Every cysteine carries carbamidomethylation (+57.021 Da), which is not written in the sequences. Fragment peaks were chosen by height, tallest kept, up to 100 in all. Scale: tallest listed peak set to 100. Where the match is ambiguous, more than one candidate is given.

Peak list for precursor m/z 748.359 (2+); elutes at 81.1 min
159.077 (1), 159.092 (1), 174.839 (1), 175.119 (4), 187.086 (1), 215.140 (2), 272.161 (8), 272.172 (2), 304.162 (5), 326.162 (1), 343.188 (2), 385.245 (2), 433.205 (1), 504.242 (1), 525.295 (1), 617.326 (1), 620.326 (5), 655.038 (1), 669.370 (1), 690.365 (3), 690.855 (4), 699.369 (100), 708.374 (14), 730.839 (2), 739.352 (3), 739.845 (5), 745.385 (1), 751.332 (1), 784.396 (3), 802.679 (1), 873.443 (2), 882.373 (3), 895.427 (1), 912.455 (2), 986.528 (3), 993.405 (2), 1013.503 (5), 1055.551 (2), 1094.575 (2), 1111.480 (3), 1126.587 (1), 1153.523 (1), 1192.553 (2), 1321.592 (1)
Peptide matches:
  WRS[+79.9663]LQQLAEER (very strong, 99%)
Backbone bonds with an ion: 9 of 10
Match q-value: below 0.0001
Source protein: Spectrin alpha chain, non-erythrocytic 1 (SPTAN1, Q13813)
Position in protein: 1215-1225
Protein's organism: Homo sapiens
Measured neutral mass: 1494.703 Da
Fragment ions:
m/z 159.092: imm(W)
m/z 175.119: y1
m/z 304.162: y2
m/z 326.162: b2-NH3
m/z 343.188: b2
m/z 433.205: y3
m/z 504.242: y4
m/z 525.295: b4-H3PO4
m/z 617.326: y5
m/z 699.369: precursor-H3PO4++
m/z 739.352: precursor-H2O++
m/z 739.845: precursor-NH3++
m/z 745.385: y6
m/z 751.332: b5
m/z 873.443: y7
m/z 986.528: y8
m/z 1055.551: y9-H3PO4
m/z 1094.575: b9-H3PO4
m/z 1153.523: y9
m/z 1192.553: b9
m/z 1321.592: b10

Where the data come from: Taxonomy: Homo sapiens. Sample conditions: material: brain tissue, entorhinal cortex; clinical group: Alzheimer's disease (Braak stage III-IV); extract: Fe(III)-IMAC phosphopeptide enrichment. Peptides were generated by digestion with trypsin. Acquired on Q Exactive HF with HCD.